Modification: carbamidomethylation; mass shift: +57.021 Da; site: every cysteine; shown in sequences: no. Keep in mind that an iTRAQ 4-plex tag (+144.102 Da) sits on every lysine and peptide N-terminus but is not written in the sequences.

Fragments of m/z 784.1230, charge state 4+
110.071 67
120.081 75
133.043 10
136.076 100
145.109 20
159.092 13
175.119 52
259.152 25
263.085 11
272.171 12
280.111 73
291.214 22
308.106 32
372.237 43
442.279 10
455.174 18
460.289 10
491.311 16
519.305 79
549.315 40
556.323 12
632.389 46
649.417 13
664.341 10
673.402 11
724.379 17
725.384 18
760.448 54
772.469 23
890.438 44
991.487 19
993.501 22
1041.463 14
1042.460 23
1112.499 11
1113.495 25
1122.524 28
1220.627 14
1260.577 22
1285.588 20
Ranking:
* NIFLQYASTEVDGEHYMTPEDFVQR	99%
Formula: C137[13C]3H205N34[15N]O45S; Precursor error: +0.3 ppm; Bonds covered: 12 of 24; Protein's organism: Mus musculus
Fragment annotation: {"immonium H": 110.071, "immonium F": 120.081, "immonium Y": 136.076, "cleaved tag": 145.109, "y1": 175.119, "b1": 259.152, "b2": 372.237, "a3": 491.311, "b3": 519.305, "y4": 549.315, "b4": 632.389, "y5": 664.341, "b5": 760.448, "y7": 890.438, "y8": 991.487, "y9": 1122.524, "y10": 1285.588}

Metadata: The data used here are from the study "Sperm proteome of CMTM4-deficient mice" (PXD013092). The sample was sourced from Mus musculus. Conditions of this sample: material: sperm; itraq mix: Cmtm4 knockout and wild type. Protease: trypsin. The instrument in this experiment was Q Exactive.